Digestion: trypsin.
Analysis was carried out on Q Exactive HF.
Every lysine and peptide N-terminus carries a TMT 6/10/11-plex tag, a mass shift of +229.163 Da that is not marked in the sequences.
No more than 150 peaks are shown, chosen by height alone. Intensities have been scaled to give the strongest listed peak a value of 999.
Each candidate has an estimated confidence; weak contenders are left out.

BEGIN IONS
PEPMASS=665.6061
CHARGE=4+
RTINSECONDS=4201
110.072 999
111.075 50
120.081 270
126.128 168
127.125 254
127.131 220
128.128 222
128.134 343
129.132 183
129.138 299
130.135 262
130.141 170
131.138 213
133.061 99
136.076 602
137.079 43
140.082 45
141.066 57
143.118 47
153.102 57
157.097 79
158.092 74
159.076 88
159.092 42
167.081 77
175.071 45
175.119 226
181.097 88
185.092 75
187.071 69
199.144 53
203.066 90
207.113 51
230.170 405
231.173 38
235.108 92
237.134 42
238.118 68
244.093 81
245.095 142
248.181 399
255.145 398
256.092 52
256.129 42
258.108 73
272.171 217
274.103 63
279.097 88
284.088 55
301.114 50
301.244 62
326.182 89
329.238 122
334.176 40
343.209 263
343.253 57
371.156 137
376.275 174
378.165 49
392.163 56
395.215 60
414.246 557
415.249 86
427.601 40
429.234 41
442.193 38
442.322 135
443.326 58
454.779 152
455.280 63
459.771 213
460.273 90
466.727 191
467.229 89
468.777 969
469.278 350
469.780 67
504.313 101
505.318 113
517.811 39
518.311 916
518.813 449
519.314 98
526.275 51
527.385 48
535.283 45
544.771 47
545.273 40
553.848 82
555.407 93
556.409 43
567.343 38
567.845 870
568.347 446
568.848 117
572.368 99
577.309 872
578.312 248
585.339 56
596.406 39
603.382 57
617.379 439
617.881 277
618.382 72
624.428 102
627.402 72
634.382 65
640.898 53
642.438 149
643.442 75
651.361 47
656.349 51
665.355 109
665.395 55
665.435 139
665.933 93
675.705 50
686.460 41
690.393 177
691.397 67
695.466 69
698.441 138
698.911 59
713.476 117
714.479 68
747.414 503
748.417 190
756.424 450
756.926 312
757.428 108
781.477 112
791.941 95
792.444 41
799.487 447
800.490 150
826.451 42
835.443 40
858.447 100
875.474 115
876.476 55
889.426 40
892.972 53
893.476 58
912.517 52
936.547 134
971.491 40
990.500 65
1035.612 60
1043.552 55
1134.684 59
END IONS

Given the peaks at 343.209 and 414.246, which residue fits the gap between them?
The gap comes to 71.037. The residue that fits is alanine (A), residue mass 71.037.

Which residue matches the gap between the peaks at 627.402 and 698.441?
Gap of 71.039 observed, consistent with residue mass 71.037 for alanine (A).

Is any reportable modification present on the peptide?
None to report.

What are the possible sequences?
LGVGAATHVVVYDASDQGLYAAPR, probability 98%

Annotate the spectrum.
110.07 -> H immonium, 111.08 -> H immonium M+1, 126.13 -> reporter ion, 127.13 -> reporter ion, 127.13 -> reporter ion, 128.13 -> reporter ion, 128.13 -> reporter ion, 129.13 -> reporter ion, 129.14 -> reporter ion, 130.14 -> reporter ion, 130.14 -> reporter ion, 131.14 -> reporter ion, 136.08 -> Y immonium, 137.08 -> Y immonium M+1, 141.07 -> int. AS-H2O, 157.10 -> int. GV, 158.09 -> y1-NH3, 159.08 -> int. AS, 175.07 -> int. SD-CO, 175.12 -> y1, 187.07 -> int. DA, 199.14 -> int. VV, 203.07 -> int. SD, 207.11 -> int. YA-CO, 230.17 -> intact tag, 231.17 -> intact tag M+1, 235.11 -> int. YA, 237.13 -> int. HV, 244.09 -> int. DQ, 255.15 -> y2-NH3, 256.09 -> int. DAS-H2O, 272.17 -> y2, 274.10 -> int. DAS, 279.10 -> int. YD, 301.11 -> int. DQG, 326.18 -> y3-NH3, 334.18 -> int. GLY, 343.21 -> y3, 343.25 -> b1, 378.17 -> int. VYD, 414.25 -> y4, 415.25 -> y4 M+1, 459.77 -> b8-H2O(2+), 460.27 -> b8-H2O(2+) M+1, 468.78 -> b8(2+), 469.28 -> b8(2+) M+1, 469.78 -> b8(2+) M+2, 518.31 -> b9(2+), 518.81 -> b9(2+) M+1, 519.31 -> b9(2+) M+2, 567.85 -> b10(2+), 568.35 -> b10(2+) M+1, 568.85 -> b10(2+) M+2, 577.31 -> y5, 578.31 -> y5 M+1, 617.38 -> b11(2+), 617.88 -> b11(2+) M+1, 618.38 -> b11(2+) M+2, 627.40 -> b5, 690.39 -> y6, 691.40 -> y6 M+1, 698.44 -> b6, 698.91 -> b12(2+), 747.41 -> y7, 748.42 -> y7 M+1, 756.42 -> b13(2+), 756.93 -> b13(2+) M+1, 757.43 -> b13(2+) M+2, 781.48 -> b7-H2O, 791.94 -> b14(2+), 792.44 -> b14(2+) M+1, 799.49 -> b7, 800.49 -> b7 M+1, 826.45 -> b15-H2O(2+), 858.45 -> y8-NH3, 875.47 -> y8, 876.48 -> y8 M+1, 892.97 -> b16(2+), 893.48 -> b16(2+) M+1, 936.55 -> b8, 990.50 -> y9, 1035.61 -> b9, 1134.68 -> b10

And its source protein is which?
Sulfurtransferase (MPST, A0A9L0RW88), residues 456 to 479.

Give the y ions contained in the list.
y1, y2, y3, y4, y5, y6, y7, y8 and y9.

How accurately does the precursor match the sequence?
The theoretical m/z is 665.6065, which gives an error of -0.6 ppm.

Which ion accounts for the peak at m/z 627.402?
m/z 627.402 is assigned as b5, that is, the first 5 residues (LGVGA), charge 1+.